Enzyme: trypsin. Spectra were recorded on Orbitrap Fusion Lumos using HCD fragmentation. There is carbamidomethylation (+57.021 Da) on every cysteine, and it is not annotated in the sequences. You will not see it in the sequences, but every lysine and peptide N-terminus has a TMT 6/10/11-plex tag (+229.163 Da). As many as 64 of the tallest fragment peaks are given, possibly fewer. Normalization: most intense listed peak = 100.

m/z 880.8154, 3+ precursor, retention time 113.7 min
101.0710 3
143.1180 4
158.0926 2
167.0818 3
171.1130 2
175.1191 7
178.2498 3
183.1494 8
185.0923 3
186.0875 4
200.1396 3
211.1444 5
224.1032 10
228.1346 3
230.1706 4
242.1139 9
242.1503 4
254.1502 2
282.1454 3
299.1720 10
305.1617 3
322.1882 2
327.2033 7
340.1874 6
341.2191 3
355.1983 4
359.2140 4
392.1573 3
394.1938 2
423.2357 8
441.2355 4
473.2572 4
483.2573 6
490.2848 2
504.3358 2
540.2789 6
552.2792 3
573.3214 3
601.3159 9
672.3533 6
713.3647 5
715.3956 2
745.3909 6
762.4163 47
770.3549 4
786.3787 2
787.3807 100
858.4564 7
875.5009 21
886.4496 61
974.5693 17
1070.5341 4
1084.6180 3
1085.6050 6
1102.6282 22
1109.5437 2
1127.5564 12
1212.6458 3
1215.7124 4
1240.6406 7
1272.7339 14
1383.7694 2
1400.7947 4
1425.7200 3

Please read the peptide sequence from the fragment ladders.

Neutral precursor mass: 2639.424 Da, from m/z 880.8154 at charge 3+.

From a start of water plus a proton (19.018), the y ions read from the C-terminal end:
y1 175.1191: +156.1013 = R
y2 322.1882: +147.0691 = F
y3 423.2357: +101.0475 = T
y4 552.2792: +129.0435 = E
y6 762.4163: +210.1371 = perhaps L/I + P (order unknown)
y7 875.5009: +113.0846 = L/I
y8 974.5693: +99.0684 = V
y9 1102.6282: +128.0589 = Q
y10 1215.7124: +113.0842 = L/I
y11 1272.7339: +57.0215 = G
y12 1400.7947: +128.0608 = Q
Gap from the last y ion to MH+: 1239.64 = an unread stretch

Starting from a proton (1.007), the b series reads from the N-terminus:
b1 359.2140: +358.2067 = E with the terminal +229.16
b2 473.2572: +114.0432 = N
b3 601.3159: +128.0587 = Q
b4 672.3533: +71.0374 = A
b5 787.3807: +115.0274 = D
b6 886.4496: +99.0689 = V
b8 1070.5341: +184.0845 = perhaps P + S (order unknown)
b9 1127.5564: +57.0223 = G
b10 1240.6406: +113.0842 = L/I
b12 1425.7200: +185.0794 = perhaps A + N, or G + Q (order unknown)

Result: ENQADV<184.0845>GLQGLQVL<210.1371>ETFR, incomplete where a mass is shown. L stands for leucine or isoleucine, which have the same mass.

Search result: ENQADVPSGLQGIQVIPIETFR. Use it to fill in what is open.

184.0845 = PS (calculated 184.085)
210.1371 = PI (calculated 210.137)
Whole peptide: calculated 2639.412 Da, measured 2639.424.

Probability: 99%
Marked peaks:
imm(Q): 101.0710
int(GL-CO): 143.1180
y(1)-NH3: 158.0926
int(PS-H2O): 167.0818
int(GL): 171.1130
y(1): 175.1191
int(IP-CO): 183.1494
int(PS): 185.0923
int(QG): 186.0875
int(QV-CO): 200.1396
int(IP): 211.1444
int(PSG-H2O): 224.1032
int(QV): 228.1346
cleaved tag: 230.1706
int(PSG): 242.1139
int(LQ): 242.1503
int(GLQ): 299.1720
y(2)-NH3: 305.1617
y(2): 322.1882
int(PIE): 340.1874
int(IQV): 341.2191
int(PSGL): 355.1983
b(1): 359.2140
y(3): 423.2357
int(PIET): 441.2355
b(2): 473.2572
int(PSGLQ): 483.2573
int(PSGLQG): 540.2789
y(4): 552.2792
a(3): 573.3214
b(3): 601.3159
b(4): 672.3533
y(6)-NH3: 745.3909
y(6): 762.4163
b(5)-NH3: 770.3549
b(5): 787.3807
a(6): 858.4564
y(7): 875.5009
b(6): 886.4496
y(8): 974.5693
b(8): 1070.5341
y(9)-H2O: 1084.6180
y(9)-NH3: 1085.6050
y(9): 1102.6282
b(9)-H2O: 1109.5437
b(9): 1127.5564
a(10): 1212.6458
y(10): 1215.7124
b(10): 1240.6406
y(11): 1272.7339
y(12)-NH3: 1383.7694
y(12): 1400.7947
b(12): 1425.7200